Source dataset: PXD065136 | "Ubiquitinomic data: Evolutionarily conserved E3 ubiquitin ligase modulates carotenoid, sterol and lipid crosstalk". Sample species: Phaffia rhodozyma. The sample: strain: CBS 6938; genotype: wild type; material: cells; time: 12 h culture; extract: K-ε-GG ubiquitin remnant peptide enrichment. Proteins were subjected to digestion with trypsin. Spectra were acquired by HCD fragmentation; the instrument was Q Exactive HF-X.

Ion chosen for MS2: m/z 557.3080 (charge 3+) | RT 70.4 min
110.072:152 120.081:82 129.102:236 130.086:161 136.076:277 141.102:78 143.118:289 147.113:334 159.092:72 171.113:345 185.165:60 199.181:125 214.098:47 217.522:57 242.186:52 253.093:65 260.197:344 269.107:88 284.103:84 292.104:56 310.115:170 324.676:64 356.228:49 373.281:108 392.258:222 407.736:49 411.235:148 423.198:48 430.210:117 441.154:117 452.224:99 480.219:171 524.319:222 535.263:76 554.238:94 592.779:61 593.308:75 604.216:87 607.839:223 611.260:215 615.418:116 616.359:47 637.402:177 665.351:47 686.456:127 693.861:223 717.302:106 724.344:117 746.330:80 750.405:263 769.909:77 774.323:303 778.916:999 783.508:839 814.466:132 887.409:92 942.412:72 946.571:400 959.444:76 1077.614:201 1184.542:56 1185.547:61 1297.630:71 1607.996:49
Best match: LGLGDHMYPAK(gg)ILK [99%]
Modifications: a diglycine remnant of ubiquitin on K11 | Mass error: +0.0 ppm | Explained intensity: 74% | Bond coverage: 13 of 13 | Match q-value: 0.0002 | Stretches of unproven order: none
Labelled peaks:
110.072 152 Imm-H
120.081 82 ?
129.102 236 y1-H2O
130.086 161 y1-NH3
136.076 277 Imm-Y
141.102 78 ?
143.118 289 a2
147.113 334 y1
159.092 72 ?
171.113 345 b2
185.165 60 ?
199.181 125 ?
214.098 47 ?
217.522 57 ?
242.186 52 y2-H2O
253.093 65 DH internal
260.197 344 y2
269.107 88 HM internal
284.103 84 ?
292.104 56 ?
310.115 170 GDH internal
324.676 64 ?
356.228 49 K(gg)I internal
373.281 108 y3
392.258 222 y6(2+)
407.736 49 ?
411.235 148 PAK(gg) internal
423.198 48 LGDH internal
430.210 117 ?
441.154 117 GDHM internal
452.224 99 ?
480.219 171 ?
524.319 222 PAK(gg)I internal
535.263 76 ?
554.238 94 ?
592.779 61 ?
593.308 75 b6
604.216 87 ?
607.839 223 y9(2+)
611.260 215 ?
615.418 116 y4
616.359 47 ?
637.402 177 PAK(gg)IL internal
665.351 47 y10(2+)
686.456 127 y5
693.861 223 y11(2+)
717.302 106 ?
724.344 117 b7
746.330 80 ?
750.405 263 y12(2+)
769.909 77 y13-H2O(2+)
774.323 303 ?
778.916 999 y13(2+)
783.508 839 y6
814.466 132 ?
887.409 92 b8
942.412 72 ?
946.571 400 y7
959.444 76 ?
1077.614 201 y8
1184.542 56 ?
1185.547 61 ?
1297.630 71 b11
1607.996 49 ?